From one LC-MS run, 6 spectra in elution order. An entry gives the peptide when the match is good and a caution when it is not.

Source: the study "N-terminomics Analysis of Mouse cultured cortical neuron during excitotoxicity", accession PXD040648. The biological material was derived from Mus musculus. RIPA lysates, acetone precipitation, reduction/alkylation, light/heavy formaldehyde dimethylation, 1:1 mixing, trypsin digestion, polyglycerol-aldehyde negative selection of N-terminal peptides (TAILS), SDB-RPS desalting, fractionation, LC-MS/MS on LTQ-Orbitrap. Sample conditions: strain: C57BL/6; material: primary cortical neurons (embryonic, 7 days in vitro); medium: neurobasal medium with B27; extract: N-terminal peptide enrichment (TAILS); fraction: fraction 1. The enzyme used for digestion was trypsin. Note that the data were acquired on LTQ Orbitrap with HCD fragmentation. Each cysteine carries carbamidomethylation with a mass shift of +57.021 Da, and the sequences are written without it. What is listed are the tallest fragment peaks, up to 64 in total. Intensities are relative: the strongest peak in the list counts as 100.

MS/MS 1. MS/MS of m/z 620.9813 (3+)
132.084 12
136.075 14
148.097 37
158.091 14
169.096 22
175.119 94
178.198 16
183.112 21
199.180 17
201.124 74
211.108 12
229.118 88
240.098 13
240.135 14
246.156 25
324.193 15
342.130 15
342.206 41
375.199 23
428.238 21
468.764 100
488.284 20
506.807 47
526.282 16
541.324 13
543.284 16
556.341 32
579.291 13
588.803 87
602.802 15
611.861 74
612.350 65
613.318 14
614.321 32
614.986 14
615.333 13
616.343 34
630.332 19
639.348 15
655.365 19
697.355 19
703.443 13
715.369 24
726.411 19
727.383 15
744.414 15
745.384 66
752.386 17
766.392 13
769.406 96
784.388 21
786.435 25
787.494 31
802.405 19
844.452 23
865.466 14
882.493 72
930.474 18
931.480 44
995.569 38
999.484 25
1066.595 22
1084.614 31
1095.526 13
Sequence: AGEK[Dimethyl]EATSQSVEQLEAR (85%)
Calculated monoisotopic mass: 1859.9225 Da; Observed mass: 1859.922 Da
Fragment annotation: 175.12 (y1), 246.16 (y2), 375.20 (y3), 488.28 (y4), 616.34 (y5), 745.38 (y6), 844.45 (y7), 931.48 (y8), 543.28 (b5), 614.32 (b6), 715.37 (b7), 802.41 (b8), 158.09 (y1-17), 727.38 (y6-18), 240.10 (b3-18), 697.36 (b7-18), 784.39 (b8-18), 999.48 (b10-18), 614.99 (precursor-18^3)

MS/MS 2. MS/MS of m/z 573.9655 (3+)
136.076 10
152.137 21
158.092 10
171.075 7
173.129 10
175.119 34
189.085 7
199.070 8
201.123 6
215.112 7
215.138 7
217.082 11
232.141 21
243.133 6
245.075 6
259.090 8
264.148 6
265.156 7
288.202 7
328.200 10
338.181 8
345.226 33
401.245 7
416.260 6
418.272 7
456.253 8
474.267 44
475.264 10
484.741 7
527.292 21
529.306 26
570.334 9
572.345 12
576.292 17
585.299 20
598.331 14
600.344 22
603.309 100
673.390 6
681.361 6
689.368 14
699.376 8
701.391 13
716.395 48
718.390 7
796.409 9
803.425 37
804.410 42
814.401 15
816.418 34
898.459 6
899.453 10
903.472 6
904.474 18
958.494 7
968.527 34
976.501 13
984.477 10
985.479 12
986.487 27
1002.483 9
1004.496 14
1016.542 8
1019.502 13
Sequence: [Dimethyl:2H(4)]-AEDLERGTDATSAVPR (30%)
Observed mass: 1718.875 Da
Fragment annotation: 175.12 (y1), 529.31 (y5), 265.16 (y5^2), 701.39 (y7), 816.42 (y8), 803.43 (b7), 904.47 (b8), 1019.50 (b9), 158.09 (y1-17), 899.45 (y9-18), 1002.48 (b9-17), 456.25 (internal LERG)

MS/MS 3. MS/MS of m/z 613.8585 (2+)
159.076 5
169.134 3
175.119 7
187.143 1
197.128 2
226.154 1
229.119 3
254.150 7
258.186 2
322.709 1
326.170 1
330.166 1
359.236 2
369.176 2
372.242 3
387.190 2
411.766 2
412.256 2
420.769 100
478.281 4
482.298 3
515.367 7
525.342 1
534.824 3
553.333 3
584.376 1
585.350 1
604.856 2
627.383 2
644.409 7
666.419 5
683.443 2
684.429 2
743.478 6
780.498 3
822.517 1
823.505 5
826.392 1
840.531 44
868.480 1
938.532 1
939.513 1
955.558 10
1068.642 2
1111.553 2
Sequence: GTLDPVEK[Dimethyl]ALR (90%)
Calculated monoisotopic mass: 1225.7030 Da; Observed mass: 1225.702 Da
Fragment annotation: 175.12 (y1), 515.37 (y4), 644.41 (y5), 322.71 (y5^2), 743.48 (y6), 372.24 (y6^2), 840.53 (y7), 420.77 (y7^2), 955.56 (y8), 478.28 (y8^2), 1068.64 (y9), 534.82 (y9^2), 585.35 (y10^2), 159.08 (b2), 387.19 (b4), 868.48 (b8), 939.51 (b9), 627.38 (y5-17), 822.52 (y7-18), 823.51 (y7-17), 411.77 (y7-18^2), 412.26 (y7-17^2), 938.53 (y8-17), 254.15 (b3-18), 369.18 (b4-18), 604.86 (precursor-18^2), 169.13 (internal PV-28), 197.13 (internal PV), 229.12 (internal LD), 326.17 (internal LDP), 330.17 (internal TLD), 482.30 (internal PVEK[Dimethyl]), 553.33 (internal PVEK[Dimethyl]A), 666.42 (internal PVEK[Dimethyl]AL)

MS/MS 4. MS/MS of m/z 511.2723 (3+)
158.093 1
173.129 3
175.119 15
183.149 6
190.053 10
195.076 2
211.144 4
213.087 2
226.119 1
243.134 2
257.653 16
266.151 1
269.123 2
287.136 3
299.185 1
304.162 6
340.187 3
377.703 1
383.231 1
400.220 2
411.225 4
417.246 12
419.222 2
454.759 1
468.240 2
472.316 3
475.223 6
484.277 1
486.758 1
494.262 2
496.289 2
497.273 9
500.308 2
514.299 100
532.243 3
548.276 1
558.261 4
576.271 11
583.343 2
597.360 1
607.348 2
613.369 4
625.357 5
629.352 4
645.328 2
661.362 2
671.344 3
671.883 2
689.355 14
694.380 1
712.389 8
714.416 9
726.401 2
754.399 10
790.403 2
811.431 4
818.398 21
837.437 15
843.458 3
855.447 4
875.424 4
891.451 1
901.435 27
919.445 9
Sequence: M[Oxidation]EK[Butyryl]TLETVPLER (90%)
Calculated monoisotopic mass: 1530.7963 Da; Observed mass: 1530.795 Da
Fragment annotation: 175.12 (y1), 304.16 (y2), 417.25 (y3), 514.30 (y4), 257.65 (y4^2), 613.37 (y5), 714.42 (y6), 843.46 (y7), 475.22 (b3), 576.27 (b4), 689.36 (b5), 818.40 (b6), 919.45 (b7), 158.09 (y1-17), 287.14 (y2-17), 400.22 (y3-17), 496.29 (y4-18), 497.27 (y4-17), 213.09 (b2-64), 411.23 (b3-64), 558.26 (b4-18), 625.36 (b5-64), 671.34 (b5-18), 754.40 (b6-64), 855.45 (b7-64), 901.44 (b7-18), 548.28 (a4), 661.36 (a5), 790.40 (a6), 891.45 (a7), 183.15 (internal PL-28), 211.14 (internal PL), 243.13 (internal LE), 340.19 (internal PLE)

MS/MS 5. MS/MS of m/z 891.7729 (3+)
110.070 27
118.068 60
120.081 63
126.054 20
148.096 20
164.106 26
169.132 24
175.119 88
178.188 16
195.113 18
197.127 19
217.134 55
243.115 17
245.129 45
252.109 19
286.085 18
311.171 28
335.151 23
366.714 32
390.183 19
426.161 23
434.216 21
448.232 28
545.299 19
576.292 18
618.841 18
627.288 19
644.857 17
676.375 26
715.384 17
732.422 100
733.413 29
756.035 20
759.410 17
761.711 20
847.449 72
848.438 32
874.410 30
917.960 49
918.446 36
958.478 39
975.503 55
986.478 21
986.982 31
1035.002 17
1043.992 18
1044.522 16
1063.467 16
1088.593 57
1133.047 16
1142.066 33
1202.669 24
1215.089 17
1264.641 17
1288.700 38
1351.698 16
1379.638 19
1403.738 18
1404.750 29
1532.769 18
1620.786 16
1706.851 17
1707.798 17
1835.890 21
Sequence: M[Oxidation]PFPVNHGASSEDSLLQDAAK[Dimethyl]VCR (85%)
Calculated monoisotopic mass: 2672.2687 Da; Observed mass: 2672.297 Da
Fragment annotation: 175.12 (y1), 335.15 (y2), 434.22 (y3), 732.42 (y6), 366.71 (y6^2), 847.45 (y7), 975.50 (y8), 1088.59 (y9), 1288.70 (y11), 644.86 (y11^2), 1403.74 (y12), 1532.77 (y13), 1706.85 (y15), 917.96 (y17^2), 986.48 (y18^2), 1215.09 (y22^2), 715.38 (y6-17), 958.48 (y8-17), 1035.00 (y19-17^2), 1133.05 (y21-17^2), 169.13 (internal PV-28), 197.13 (internal PV), 217.13 (internal PF-28), 245.13 (internal PF), 252.11 (internal NH), 311.17 (internal PVN), 448.23 (internal PVNH), 576.29 (internal PVNHGA), 110.07 (H immonium), 120.08 (F immonium), 986.98 (y18^2 iso1), 1404.75 (y12 iso1)

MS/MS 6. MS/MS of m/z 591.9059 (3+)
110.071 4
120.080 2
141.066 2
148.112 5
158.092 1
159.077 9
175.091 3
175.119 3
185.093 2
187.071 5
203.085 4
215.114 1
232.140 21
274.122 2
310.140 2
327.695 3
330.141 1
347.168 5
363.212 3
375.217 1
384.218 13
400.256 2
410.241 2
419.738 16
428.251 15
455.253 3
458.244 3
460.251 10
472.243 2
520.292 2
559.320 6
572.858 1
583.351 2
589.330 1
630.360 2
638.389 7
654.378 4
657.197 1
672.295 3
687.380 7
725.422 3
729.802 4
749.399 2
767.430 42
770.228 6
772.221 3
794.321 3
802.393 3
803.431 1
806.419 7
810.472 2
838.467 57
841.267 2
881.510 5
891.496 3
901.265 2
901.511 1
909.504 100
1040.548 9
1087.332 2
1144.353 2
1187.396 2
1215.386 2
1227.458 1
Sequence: DAEDAMDAMDGAVLDGR with a sodium ion in place of a proton (+21.982 Da); the site is not settled (90%)
Observed mass: 1772.696 Da
Fragment annotation: 175.12 (y1), 232.14 (y2), 347.17 (y3), 460.25 (y4), 559.32 (y5), 630.36 (y6), 687.38 (y7), 672.30 (y13^2), 729.80 (y14^2), 794.32 (y15^2), 187.07 (b2), 770.23 (b7), 841.27 (b8), 1087.33 (b10), 1144.35 (b11), 1215.39 (b12), 158.09 (y1-17), 215.11 (y2-17), 330.14 (y3-17), 159.08 (a2), 1187.40 (a12)